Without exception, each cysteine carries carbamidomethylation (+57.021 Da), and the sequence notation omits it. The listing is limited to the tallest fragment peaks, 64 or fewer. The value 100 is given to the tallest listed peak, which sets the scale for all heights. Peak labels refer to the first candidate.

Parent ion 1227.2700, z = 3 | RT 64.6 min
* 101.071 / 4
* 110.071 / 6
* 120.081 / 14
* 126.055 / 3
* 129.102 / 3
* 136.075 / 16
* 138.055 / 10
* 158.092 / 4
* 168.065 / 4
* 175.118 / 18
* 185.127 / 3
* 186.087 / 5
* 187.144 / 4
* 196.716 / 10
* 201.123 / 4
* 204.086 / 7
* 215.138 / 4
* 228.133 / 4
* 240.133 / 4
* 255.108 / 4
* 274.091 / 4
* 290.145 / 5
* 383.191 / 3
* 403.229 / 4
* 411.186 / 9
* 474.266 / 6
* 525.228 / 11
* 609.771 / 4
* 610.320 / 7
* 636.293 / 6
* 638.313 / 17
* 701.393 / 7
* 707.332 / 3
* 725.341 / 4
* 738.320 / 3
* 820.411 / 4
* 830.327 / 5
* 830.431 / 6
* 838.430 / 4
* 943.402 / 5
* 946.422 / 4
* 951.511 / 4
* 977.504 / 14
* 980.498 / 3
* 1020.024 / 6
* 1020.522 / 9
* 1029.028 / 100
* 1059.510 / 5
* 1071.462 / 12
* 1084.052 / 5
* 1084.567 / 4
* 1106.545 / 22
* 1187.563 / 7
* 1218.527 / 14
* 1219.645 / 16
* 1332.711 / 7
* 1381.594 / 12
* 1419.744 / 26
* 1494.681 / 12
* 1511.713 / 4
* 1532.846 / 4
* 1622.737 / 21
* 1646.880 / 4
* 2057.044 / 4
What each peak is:
y18++	1029.028
y12	1419.744
y9	1106.545
b13	1622.737
y1	175.118
PPSENI internal	638.313
imm Y	136.075
b10	1218.527
imm F	120.081
y8	977.504
b9	1071.462
b12	1494.681
b11	1381.594
PPSEN internal	525.228
PPSE internal	411.186
y18-NH3++	1020.522
y6	701.393
y10++	610.320
y11	1332.711
imm H	110.071
y4	474.266
PHCLQ internal	636.293
y18-H2O++	1020.024
y7	830.431
b2	186.087
b8	943.402
b7	830.327
y2	290.145
y19-H2O++	1084.052
imm Q	101.071
y18	2057.044
b10++	609.771
b3-H2O	255.108
a2	158.092
y3	403.229
y14	1646.880
NI internal	228.133
IS internal	201.123
y17++	980.498
LA internal	185.127
Best hit: NASYPHCLQFYLQPPSENISLIEFENLAIDR with an M+1 precursor
Confidence: probable
Not ruled out: none close
Modified residues: only the fixed ones
Formula: C166H248N42O51S
Explained intensity: 78%
Bonds covered: 21 of 30
Observed mass: 3678.788 Da (M+1 peak)
Residues the ladder does not order: N1-A2, S3-C7, P15-E17, N18-I19, N26-L27

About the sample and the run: Organism(s): Homo sapiens. Sample conditions: strain: HEK293; material: cells; extract: total proteome; method: SILAC labelling; fraction: 06. Protein digestion was performed with trypsin. Precursor fragmentation: HCD.